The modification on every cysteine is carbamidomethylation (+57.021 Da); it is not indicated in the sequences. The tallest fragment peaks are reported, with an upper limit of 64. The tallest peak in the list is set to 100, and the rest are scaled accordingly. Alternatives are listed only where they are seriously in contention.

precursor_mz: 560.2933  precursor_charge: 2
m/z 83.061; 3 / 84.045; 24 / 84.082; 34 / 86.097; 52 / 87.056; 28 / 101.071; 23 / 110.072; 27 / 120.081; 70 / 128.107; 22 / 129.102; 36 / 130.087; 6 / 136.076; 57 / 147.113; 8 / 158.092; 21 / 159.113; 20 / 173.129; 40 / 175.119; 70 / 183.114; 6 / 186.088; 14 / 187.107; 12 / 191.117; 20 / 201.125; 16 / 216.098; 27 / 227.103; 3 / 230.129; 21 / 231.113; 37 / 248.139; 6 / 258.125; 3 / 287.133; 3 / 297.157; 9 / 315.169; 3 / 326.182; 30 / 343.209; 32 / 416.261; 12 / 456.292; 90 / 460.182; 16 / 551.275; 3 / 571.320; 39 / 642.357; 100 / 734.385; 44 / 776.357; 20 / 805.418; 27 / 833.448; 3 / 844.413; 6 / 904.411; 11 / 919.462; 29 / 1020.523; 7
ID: VTNAYDLPAR, probability 99%
PTMs: none
Calculated monoisotopic mass: 1118.5720 Da
Precursor mass error: +0.0 ppm
Intensity explained: 54%
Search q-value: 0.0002
Precursor neutral mass: 1118.572 Da
Peak identities:
m/z 83.061; 3 (?) / 84.045; 24 (?) / 84.082; 34 (?) / 86.097; 52 (immonium L/I) / 87.056; 28 (immonium N) / 101.071; 23 (?) / 110.072; 27 (?) / 120.081; 70 (?) / 128.107; 22 (?) / 129.102; 36 (?) / 130.087; 6 (?) / 136.076; 57 (immonium Y) / 147.113; 8 (?) / 158.092; 21 (y1-NH3) / 159.113; 20 (?) / 173.129; 40 (a2) / 175.119; 70 (y1) / 183.114; 6 (b2-H2O) / 186.088; 14 (int(NA)) / 187.107; 12 (?) / 191.117; 20 (?) / 201.125; 16 (b2) / 216.098; 27 (int(TN)) / 227.103; 3 (?) / 230.129; 21 (?) / 231.113; 37 (?) / 248.139; 6 (?) / 258.125; 3 (?) / 287.133; 3 (int(TNA)) / 297.157; 9 (b3-H2O) / 315.169; 3 (b3) / 326.182; 30 (y3-NH3) / 343.209; 32 (y3) / 416.261; 12 (?) / 456.292; 90 (y4) / 460.182; 16 (?) / 551.275; 3 (?) / 571.320; 39 (y5) / 642.357; 100 (?) / 734.385; 44 (y6) / 776.357; 20 (?) / 805.418; 27 (y7) / 833.448; 3 (?) / 844.413; 6 (?) / 904.411; 11 (?) / 919.462; 29 (y8) / 1020.523; 7 (y9)

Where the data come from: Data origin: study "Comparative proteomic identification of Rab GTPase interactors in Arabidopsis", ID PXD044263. The sample material stems from Arabidopsis thaliana. The sample: strain: Col-0; material: roots; treatment: naphthyl acetic acid; dose: 5 µM; time: 3 days after treatment (17 days growth); medium: 0.3x Murashige and Skoog, 1% sucrose, liquid; extract: anti-GFP co-immunoprecipitation of crosslinked microsomes. Peptides were generated by digestion with trypsin. The mass spectrometer used for acquisition was Q Exactive.